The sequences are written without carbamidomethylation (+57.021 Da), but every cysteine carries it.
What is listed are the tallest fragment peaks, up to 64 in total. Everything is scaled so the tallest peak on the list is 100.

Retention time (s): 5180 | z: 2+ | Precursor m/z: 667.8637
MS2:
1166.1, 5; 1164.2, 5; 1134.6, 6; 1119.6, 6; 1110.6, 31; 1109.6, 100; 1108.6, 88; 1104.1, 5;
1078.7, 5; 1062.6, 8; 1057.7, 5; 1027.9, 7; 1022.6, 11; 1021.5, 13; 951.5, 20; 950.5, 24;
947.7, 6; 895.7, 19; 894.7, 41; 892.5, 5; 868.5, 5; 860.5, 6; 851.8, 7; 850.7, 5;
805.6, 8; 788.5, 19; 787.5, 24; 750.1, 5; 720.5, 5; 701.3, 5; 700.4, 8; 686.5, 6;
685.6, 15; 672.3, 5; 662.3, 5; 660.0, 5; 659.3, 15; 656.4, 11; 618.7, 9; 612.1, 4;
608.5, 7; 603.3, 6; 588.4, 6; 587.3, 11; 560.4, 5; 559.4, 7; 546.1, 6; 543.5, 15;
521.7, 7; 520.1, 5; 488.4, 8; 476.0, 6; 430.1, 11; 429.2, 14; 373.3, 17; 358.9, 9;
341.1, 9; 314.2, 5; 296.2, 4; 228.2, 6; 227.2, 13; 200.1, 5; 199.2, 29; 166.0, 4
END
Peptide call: LISAYSLVDPEK, 99%
Theoretical neutral mass: 1333.7129 Da
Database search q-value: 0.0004
Protein match: Signal recognition particle subunit SRP72 (SRP72, O76094)
Species: Homo sapiens
Observed mass: 1333.713 Da
Cleavage: one end was not made by the enzyme
Order not fixed by the main ion series: P10-K12
Fragment annotation: 199.2: a2 | 227.2: b2 | 296.2: b3-18 | 314.2: b3 | 373.3: y3 | 488.4: y4 | 587.3: y5 | 700.4: y6 | 701.3: y6 iso1 | 720.5: a7 | 787.5: y7 | 950.5: y8 | 1021.5: y9 | 1108.6: y10

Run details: The biological source of the sample is Homo sapiens. Recorded for this sample: strain: HEK293 Flp-In T-REx; material: centrosome-nucleus complexes; extract: streptavidin pull-down (BioID). Proteins were digested with trypsin. The instrument was Orbitrap Fusion, and the fragmentation method was CID. Fragments were measured at unit resolution, so match them within 0.5 m/z.